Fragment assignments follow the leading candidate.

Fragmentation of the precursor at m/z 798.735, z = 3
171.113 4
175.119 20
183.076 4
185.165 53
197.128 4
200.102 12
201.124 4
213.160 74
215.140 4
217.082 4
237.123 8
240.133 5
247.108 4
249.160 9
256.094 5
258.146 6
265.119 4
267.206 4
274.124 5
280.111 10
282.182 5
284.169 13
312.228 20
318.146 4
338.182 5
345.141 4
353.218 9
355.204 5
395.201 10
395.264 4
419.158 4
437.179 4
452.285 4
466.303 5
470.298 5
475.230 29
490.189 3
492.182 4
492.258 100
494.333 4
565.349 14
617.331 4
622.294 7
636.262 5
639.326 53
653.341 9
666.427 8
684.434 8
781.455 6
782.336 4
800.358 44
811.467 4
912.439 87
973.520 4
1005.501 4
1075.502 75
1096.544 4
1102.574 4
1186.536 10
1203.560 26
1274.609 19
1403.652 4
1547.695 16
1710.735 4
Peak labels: int. VA (171.113); y1 (175.119); a2 (185.165); int. LT-H2O (197.128); int. AQ (200.102); int. SL (201.124); b2 (213.160); int. LT (215.140); int. SE (217.082); int. TY-CO (237.123); int. VAS-H2O (240.133); int. TY-H2O (247.108); int. VAS (258.146); int. TY (265.119); int. LC[+57.0215] (274.124); b3 (312.228); int. PGY (318.146); y2 (338.182); int. GSEA (345.141); y3 (395.201); b5-H2O (452.285); b5 (470.298); y4-NH3 (475.230); y4 (492.258); y5-NH3 (622.294); y5 (639.326); b7-H2O (666.427); b7 (684.434); y6-NH3 (782.336); y7 (912.439); y8 (1075.502); b11-H2O (1102.574); y9-NH3 (1186.536); y9 (1203.560); y10 (1274.609); y11 (1403.652); y13 (1547.695)
Sequence: VLVASLTYGSEAQYLC[+57.0215]FPGYR
ID confidence: near certain
Formula: C110H164N26O32S
Monoisotopic mass: 2393.1726 Da
Share of listed intensity explained: 79%
Cleavages seen: 15 of 20
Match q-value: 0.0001
Protein match: Sushi, von Willebrand factor type A, EGF and pentraxin domain-containing protein 1 (DPMN_082738, A0A9D3Y9T2)
Location: 3037-3057
Measured neutral mass: 2393.183 Da

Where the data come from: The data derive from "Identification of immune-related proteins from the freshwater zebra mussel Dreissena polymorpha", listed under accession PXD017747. The sample under study is from Dreissena polymorpha. The enzyme used for digestion was trypsin. The spectra were recorded on Q Exactive HF.